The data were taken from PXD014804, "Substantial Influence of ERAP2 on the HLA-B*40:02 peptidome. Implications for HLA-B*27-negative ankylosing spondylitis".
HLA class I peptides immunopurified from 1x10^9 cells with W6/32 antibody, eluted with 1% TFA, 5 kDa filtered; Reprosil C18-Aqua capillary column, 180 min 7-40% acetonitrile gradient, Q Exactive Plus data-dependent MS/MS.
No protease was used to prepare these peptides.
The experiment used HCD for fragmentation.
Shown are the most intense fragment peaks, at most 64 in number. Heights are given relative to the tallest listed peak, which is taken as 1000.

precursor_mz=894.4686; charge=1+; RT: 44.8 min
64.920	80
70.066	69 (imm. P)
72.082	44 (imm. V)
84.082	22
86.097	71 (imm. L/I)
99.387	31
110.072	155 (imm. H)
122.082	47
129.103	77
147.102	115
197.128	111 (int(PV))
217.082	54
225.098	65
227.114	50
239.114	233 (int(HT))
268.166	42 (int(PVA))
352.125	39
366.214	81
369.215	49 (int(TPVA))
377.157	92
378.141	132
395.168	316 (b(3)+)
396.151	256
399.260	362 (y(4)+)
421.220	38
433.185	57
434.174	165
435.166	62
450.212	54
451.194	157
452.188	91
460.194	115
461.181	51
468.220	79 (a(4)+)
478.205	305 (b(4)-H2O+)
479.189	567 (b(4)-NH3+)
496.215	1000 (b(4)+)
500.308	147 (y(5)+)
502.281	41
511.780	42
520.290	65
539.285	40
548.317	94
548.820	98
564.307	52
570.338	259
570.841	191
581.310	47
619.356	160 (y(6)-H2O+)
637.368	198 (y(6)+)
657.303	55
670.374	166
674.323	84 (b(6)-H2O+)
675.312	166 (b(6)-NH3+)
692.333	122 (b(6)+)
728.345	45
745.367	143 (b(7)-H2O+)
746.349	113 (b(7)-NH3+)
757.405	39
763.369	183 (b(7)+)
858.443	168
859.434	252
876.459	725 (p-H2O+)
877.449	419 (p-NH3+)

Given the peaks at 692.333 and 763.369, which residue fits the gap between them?
For a gap of 71.036, the match is alanine (A), with residue mass 71.037.

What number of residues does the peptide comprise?
Length: 8 residues.

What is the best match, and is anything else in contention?
1) QEHTPVAL: 0.99

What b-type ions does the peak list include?
b3, b4, b6 and b7.

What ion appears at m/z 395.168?
Ion b(3)+ is the peak at m/z 395.168: the first 3 residues (QEH), charge 1+.

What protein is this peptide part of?
Serine/threonine-protein phosphatase 2A 65 kDa regulatory subunit A beta isoform (PPP2R1B, P30154), residues 129 to 136.